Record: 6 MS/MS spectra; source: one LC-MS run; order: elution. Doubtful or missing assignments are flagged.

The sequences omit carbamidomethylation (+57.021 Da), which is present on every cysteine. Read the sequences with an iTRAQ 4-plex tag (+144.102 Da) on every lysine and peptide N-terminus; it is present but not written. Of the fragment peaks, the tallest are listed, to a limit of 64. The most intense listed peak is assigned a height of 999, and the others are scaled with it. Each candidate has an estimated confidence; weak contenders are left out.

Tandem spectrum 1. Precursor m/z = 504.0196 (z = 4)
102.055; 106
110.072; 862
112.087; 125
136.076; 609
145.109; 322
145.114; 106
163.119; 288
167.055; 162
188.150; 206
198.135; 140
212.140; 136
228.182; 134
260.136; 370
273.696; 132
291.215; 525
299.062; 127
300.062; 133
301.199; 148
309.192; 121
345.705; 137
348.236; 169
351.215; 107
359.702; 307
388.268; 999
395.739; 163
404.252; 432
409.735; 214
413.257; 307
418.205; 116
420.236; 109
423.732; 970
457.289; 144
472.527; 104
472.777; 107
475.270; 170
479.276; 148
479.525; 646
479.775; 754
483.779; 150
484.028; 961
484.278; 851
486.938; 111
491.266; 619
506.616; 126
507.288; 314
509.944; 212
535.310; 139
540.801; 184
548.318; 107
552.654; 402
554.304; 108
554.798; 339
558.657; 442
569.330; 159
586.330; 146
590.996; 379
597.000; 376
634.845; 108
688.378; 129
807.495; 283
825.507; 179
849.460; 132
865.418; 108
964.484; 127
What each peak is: 291.215 = y1 | 388.268 = y2 | 825.507 = y6 | 413.257 = y6^2 | 260.136 = b1 | 359.702 = b4^2 | 423.732 = b5^2 | 457.289 = y3-H2O | 807.495 = y6-H2O | 404.252 = y6-H2O^2 | 479.525 = precursor-H3PO4^4 | 351.215 = internal-PPR | 102.055 = imm(E) | 112.087 = imm(R-NH3) | 136.076 = imm(Y) | 145.109 = whole tag | 479.775 = precursor-H3PO4^4 13C
Hits: {"N[Deamidated]GKEQY[Phospho]VPPRSPK": 0.35, "something unlisted": 0.65}
Measured neutral mass: 2012.049 Da

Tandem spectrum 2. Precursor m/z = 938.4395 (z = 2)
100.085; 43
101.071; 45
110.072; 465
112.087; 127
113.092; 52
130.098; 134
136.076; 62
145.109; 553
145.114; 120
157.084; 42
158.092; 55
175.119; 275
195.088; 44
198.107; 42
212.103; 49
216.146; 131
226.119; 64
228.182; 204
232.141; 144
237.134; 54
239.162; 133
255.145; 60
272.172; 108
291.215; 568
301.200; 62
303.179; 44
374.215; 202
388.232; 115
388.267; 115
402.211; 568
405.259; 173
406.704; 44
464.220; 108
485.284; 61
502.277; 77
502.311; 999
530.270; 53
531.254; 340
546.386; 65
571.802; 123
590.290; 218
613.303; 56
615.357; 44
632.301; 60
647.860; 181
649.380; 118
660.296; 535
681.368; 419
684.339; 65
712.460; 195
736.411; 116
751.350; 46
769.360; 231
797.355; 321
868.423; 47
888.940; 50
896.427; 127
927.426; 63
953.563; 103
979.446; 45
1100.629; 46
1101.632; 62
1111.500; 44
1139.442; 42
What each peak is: 291.215 = y1 | 405.259 = y2 | 502.311 = y3 | 649.380 = y4 | 736.411 = y5 | 979.446 = y6 | 216.146 = b1 | 402.211 = b3 | 531.254 = b4 | 660.296 = b5 | 797.355 = b6 | 896.427 = b7 | 388.232 = y2-NH3 | 485.284 = y3-NH3 | 374.215 = a3 | 632.301 = a5 | 769.360 = a6 | 868.423 = a7 | 888.940 = precursor-H3PO4^2 | 212.103 = internal-PN | 237.134 = internal-HV | 110.072 = imm(H) | 136.076 = imm(Y) | 145.109 = whole tag
Hits: {"AGEEEHVY[Phospho]SFPNK at M+1": 0.98}
Modified residues: phosphorylation on Y8
Matched intensity: 60%
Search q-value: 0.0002
Protein match: Paxillin (Pxn, Q8VI36)
Residues: 111-123
Taxon: Mus musculus
Measured neutral mass: 1874.864 Da (M+1 peak)

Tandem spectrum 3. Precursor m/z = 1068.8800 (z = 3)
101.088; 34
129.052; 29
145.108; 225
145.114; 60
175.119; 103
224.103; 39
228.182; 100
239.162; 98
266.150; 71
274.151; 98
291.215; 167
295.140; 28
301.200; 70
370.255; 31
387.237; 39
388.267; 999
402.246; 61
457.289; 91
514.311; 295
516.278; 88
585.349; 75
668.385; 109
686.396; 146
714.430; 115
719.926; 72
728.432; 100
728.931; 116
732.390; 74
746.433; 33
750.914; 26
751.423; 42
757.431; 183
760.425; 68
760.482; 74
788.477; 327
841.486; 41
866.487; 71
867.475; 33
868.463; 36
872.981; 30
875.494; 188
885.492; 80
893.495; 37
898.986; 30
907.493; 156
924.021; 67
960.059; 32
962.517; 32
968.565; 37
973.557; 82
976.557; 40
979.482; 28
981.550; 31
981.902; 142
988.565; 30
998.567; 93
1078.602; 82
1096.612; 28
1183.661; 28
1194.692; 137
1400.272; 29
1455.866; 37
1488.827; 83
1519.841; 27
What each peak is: 291.215 = y1 | 388.267 = y2 | 274.151 = b1 | 387.237 = b2 | 516.278 = b3 | 788.477 = b4 | 1519.841 = b9 | 760.425 = b9^2 | 872.981 = b11^2 | 370.255 = y2-H2O | 457.289 = y3-H3PO4 | 514.311 = y4-H3PO4 | 585.349 = y5-H3PO4 | 686.396 = y6-H3PO4 | 757.431 = y7-H3PO4 | 885.492 = y8-H3PO4 | 998.567 = y9-H3PO4 | 1194.692 = y11-H3PO4 | 968.565 = b6-CH4SO | 1183.661 = b8-CH4SO | 751.423 = b9-H2O^2 | 907.493 = b12-H3PO4^2 | 760.482 = a4 | 402.246 = internal-EK | 145.108 = whole tag
Hits: {"ELEKPM[Oxidation]QSKPQS[Phospho]PVIQATAGS[Phospho]PK at M+1": 0.99}
Modified residues: oxidation on M6, phosphorylation on S12 and phosphorylation on S21
Matched intensity: 59%
Protein match: Brefeldin A-inhibited guanine nucleotide-exchange protein 2 (Arfgef2, A2A5R2)
Residues: 207-229
Taxon: Mus musculus
Measured neutral mass: 3203.618 Da (M+1 peak)

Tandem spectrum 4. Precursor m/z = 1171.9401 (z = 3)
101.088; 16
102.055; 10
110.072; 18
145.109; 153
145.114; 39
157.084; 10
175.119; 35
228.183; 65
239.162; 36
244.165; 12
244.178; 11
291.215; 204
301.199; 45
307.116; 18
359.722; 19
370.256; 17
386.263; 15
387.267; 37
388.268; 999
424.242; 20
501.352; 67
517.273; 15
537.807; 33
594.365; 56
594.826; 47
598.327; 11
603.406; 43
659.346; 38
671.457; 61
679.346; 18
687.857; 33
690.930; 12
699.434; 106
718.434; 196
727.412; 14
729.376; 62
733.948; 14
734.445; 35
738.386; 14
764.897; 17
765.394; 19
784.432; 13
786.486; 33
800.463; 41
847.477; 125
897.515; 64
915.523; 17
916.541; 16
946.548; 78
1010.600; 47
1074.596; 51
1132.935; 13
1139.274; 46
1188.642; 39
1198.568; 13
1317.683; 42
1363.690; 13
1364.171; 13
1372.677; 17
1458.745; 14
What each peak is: 291.215 = y1 | 388.268 = y2 | 501.352 = y3 | 671.457 = y5 | 786.486 = y6 | 915.523 = y7 | 594.365 = y8^2 | 699.434 = y10^2 | 244.178 = b1 | 603.406 = b3 | 718.434 = b4 | 359.722 = b4^2 | 847.477 = b5 | 424.242 = b5^2 | 946.548 = b6 | 1074.596 = b7 | 537.807 = b7^2 | 1188.642 = b8 | 594.826 = b8^2 | 1317.683 = b9 | 659.346 = b9^2 | 687.857 = b10^2 | 738.386 = b11^2 | 1364.171 = b21^2 | 370.256 = y2-H2O | 897.515 = y7-H2O | 690.930 = y10-NH3^2 | 733.948 = y11-H3PO4^2 | 679.346 = b10-NH3^2 | 1458.745 = b11-NH3 | 729.376 = b11-H2O^2 | 764.897 = b12-H2O^2 | 765.394 = b12-NH3^2 | 1372.677 = b22-H3PO4^2 | 517.273 = internal-KDE | 727.412 = internal-PLKED | 784.432 = internal-PLKEDG | 102.055 = imm(E) | 145.109 = whole tag | 734.445 = y11-H3PO4^2 13C
Hits: {"VSKDEVQNEGTAAESDS[Phospho]PLKEDGLLPK at M+1": 0.70, "VSKDEVQNEGT[Phospho]AAESDSPLKEDGLLPK at M+1": 0.25}
Too few site-determining ions to place the modification firmly.
Protein match: Cell cycle and apoptosis regulator protein 2 (Ccar2, Q8VDP4)
Residues: 596-622
Taxon: Mus musculus
Measured neutral mass: 3512.798 Da (M+1 peak)

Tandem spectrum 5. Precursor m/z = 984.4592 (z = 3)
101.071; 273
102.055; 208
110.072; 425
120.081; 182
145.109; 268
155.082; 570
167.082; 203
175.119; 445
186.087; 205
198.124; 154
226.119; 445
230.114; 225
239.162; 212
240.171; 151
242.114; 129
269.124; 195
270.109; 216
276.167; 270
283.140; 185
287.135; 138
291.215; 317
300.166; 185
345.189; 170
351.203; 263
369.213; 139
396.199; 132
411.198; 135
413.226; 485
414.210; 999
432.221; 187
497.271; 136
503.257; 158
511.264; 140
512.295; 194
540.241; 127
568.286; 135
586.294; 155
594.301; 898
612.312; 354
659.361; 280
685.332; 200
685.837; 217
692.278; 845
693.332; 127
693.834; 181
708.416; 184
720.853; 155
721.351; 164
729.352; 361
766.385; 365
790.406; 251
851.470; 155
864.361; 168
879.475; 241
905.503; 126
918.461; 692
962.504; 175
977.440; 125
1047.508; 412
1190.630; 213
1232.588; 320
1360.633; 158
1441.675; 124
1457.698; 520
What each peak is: 175.119 = y1 | 276.167 = y2 | 413.226 = y3 | 512.295 = y4 | 659.361 = y5 | 790.406 = y6 | 918.461 = y8 | 1047.508 = y9 | 1232.588 = y11 | 1360.633 = y13 | 1457.698 = y14 | 729.352 = y14^2 | 345.189 = b2 | 864.361 = b7 | 977.440 = b8 | 396.199 = y3-NH3 | 414.210 = b3-H3PO4 | 511.264 = b4-H3PO4 | 612.312 = b5-H3PO4 | 692.278 = b5-H2O | 766.385 = b7-H3PO4 | 879.475 = b8-H3PO4 | 155.082 = internal-PG | 186.087 = internal-QG | 226.119 = internal-PGA | 230.114 = internal-TQ | 269.124 = internal-TQG-H2O | 283.140 = internal-PGAG | 287.135 = internal-TQG | 369.213 = internal-TPGL | 411.198 = internal-PGAGQ | 497.271 = internal-PGLTQ | 540.241 = internal-PGAGQE | 101.071 = imm(Q) | 102.055 = imm(E) | 110.072 = imm(H) | 120.081 = imm(F) | 145.109 = whole tag
Hits: {"AES[Phospho]PTPGLTQGTEPGAGQEGAMFVHTR at M+1": 0.70, "AESPT[Phospho]PGLTQGTEPGAGQEGAMFVHTR at M+1": 0.25}
Too few site-determining ions to place the modification firmly.
Protein match: Vacuolar fusion protein MON1 homolog A (Mon1a, Q6PDG8)
Residues: 29-55
Taxon: Mus musculus
Measured neutral mass: 2950.356 Da (M+1 peak)

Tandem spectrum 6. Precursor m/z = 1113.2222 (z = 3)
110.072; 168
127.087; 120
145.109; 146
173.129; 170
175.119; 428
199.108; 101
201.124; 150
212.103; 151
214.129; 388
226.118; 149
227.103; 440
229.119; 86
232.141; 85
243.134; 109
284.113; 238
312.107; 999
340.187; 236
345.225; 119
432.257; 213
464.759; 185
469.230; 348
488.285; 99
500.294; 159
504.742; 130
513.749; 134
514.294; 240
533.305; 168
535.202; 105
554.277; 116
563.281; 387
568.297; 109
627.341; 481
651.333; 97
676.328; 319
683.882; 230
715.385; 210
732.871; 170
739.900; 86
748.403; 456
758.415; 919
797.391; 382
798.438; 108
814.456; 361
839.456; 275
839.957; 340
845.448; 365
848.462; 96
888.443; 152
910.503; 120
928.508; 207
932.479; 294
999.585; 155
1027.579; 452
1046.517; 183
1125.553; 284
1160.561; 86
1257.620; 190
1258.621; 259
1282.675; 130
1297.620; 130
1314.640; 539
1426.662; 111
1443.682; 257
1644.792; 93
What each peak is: 175.119 = y1 | 345.225 = y3 | 432.257 = y4 | 533.305 = y5 | 758.415 = y7 | 845.448 = y8 | 932.479 = y9 | 1046.517 = y10 | 1160.561 = y11 | 1257.620 = y12 | 1314.640 = y13 | 1443.682 = y14 | 312.107 = b1 | 513.749 = b7^2 | 1125.553 = b8 | 563.281 = b8^2 | 676.328 = b10^2 | 732.871 = b11^2 | 797.391 = b12^2 | 1297.620 = y13-NH3 | 1426.662 = y14-NH3 | 1282.675 = y23-H2O^2 | 535.202 = b4-H2O | 928.508 = b7-H3PO4 | 464.759 = b7-H3PO4^2 | 504.742 = b7-H2O^2 | 1027.579 = b8-H3PO4 | 514.294 = b8-H3PO4^2 | 554.277 = b8-H2O^2 | 627.341 = b10-H3PO4^2 | 683.882 = b11-H3PO4^2 | 748.403 = b12-H3PO4^2 | 848.462 = b14-H3PO4^2 | 888.443 = b14-H2O^2 | 284.113 = a1 | 173.129 = internal-VT-CO | 199.108 = internal-PE-CO | 201.124 = internal-VT | 212.103 = internal-PN | 226.118 = internal-PQ | 227.103 = internal-PE | 229.119 = internal-EV | 243.134 = internal-EI | 340.187 = internal-PEI | 469.230 = internal-PEIE | 568.297 = internal-PEIEV | 715.385 = internal-PGSNSK | 145.109 = whole tag | 1258.621 = y12 13C
Hits: {"S[Phospho]PGSNSKVPEIEVTVEGPNNSSPQTSAVR at M+2": 0.98}
Modified residues: phosphorylation on S1
Matched intensity: 83%
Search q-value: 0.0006
Protein match: General transcription factor II-I (Gtf2i, Q9ESZ8)
Residues: 674-702
Taxon: Mus musculus
Measured neutral mass: 3336.645 Da (M+2 peak)

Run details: Taxon: Mus musculus. Experimental condition: material: primary astrocytes; extract: singly phosphorylated peptides; fraction: 2. Enzymatic digestion was performed using trypsin. What were the spectra measured on? Q Exactive.